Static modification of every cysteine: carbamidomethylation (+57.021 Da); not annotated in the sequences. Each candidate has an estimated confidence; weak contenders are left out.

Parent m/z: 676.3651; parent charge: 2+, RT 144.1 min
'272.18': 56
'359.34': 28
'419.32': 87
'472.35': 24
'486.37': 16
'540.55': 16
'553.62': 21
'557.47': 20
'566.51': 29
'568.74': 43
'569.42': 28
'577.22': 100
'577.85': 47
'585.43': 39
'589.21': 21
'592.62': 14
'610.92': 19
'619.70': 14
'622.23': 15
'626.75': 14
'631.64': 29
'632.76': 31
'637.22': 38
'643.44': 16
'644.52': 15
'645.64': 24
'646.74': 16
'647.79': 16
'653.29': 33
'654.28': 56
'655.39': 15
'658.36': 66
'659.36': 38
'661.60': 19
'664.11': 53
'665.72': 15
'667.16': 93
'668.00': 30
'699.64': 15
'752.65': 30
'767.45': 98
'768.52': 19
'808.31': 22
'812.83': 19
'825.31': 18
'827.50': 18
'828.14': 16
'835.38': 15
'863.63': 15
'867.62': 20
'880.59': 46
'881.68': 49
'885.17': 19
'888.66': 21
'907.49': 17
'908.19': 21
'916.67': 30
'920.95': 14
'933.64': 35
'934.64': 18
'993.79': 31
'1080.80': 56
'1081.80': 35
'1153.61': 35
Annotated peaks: 767.45 = y6, 667.16 = precursor-H2O++, 419.32 = y3, 1080.80 = b9, 272.18 = y2, 880.59 = y7, 585.43 = b5, 1153.61 = y9, 1081.80 = b9 M+1, 933.64 = b8, 653.29 = y5, 993.79 = y8, 566.51 = y4, 359.34 = b3, 472.35 = b4, 934.64 = b8 M+1, 699.64 = b6
Top candidate: VVCLLNSFFPR
How sure: confident, 99%
Calculated mass: 1350.7118 Da; Precursor error: +2.8 ppm; Intensity explained: 38%; Bond coverage: 8 of 10; Neutral mass: 1350.716 Da; Residues whose order the peaks leave open: P10-R11

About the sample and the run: The sample under study is from Sus scrofa domesticus. Digestion was done with trypsin. Run on LTQ Orbitrap Elite. Fragment masses are of low resolution, good to about 0.5 m/z.